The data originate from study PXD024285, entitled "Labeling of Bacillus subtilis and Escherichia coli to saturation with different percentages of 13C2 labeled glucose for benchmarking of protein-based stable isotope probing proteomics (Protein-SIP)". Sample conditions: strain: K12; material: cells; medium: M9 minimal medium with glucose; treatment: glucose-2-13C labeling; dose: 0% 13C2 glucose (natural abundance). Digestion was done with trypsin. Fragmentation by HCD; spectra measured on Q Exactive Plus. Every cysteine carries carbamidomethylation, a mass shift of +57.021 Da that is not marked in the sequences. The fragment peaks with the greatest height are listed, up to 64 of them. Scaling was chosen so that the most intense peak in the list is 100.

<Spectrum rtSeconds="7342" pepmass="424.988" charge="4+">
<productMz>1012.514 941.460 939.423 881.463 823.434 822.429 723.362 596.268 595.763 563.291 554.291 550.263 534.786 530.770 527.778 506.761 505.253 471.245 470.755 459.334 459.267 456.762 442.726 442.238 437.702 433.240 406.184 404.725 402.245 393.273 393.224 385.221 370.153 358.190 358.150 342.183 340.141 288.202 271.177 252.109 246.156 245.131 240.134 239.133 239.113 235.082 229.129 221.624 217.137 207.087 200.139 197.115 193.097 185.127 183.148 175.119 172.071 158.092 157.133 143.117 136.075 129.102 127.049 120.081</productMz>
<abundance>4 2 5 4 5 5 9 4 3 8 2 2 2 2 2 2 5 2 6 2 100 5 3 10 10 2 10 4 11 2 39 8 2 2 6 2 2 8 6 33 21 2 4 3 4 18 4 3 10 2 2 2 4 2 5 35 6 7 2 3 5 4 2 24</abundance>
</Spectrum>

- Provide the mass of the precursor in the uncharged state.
  That works out to 1695.923 Da: (m/z − 1.00728) × 4.

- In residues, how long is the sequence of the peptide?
  Residue count: 16.

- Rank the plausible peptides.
  GYHKPIMLAGGIGNIR [very strong, 99%]

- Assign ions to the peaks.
  459.267 is y4, 175.119 is y1, 402.245 is y3, 217.137 is int(IM-28), 442.238 is y4-17, 385.221 is y3-17, 563.291 is b11(2+), 288.202 is y2, 158.092 is y1-17, 470.755 is b8(2+), 172.071 is int(GN), 358.150 is b3, 271.177 is y2-17, 136.075 is Imm-Y, 193.097 is a2, 221.624 is y4-17(2+), 185.127 is int(LA), 157.133 is int(LA-28), 534.786 is b10(2+), 245.131 is int(IM), 342.183 is int(PIM), 554.291 is b11-18(2+), 340.141 is b3-18

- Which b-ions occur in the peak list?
  b3, b8, b10 and b11.

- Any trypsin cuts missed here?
  Missed sites: 0.

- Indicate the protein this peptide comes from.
  Phosphoribosylformylglycinamidine synthase (purL, Q8XA46, Escherichia coli), residues 406 to 421.

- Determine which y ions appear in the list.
  y1, y2, y3 and y4.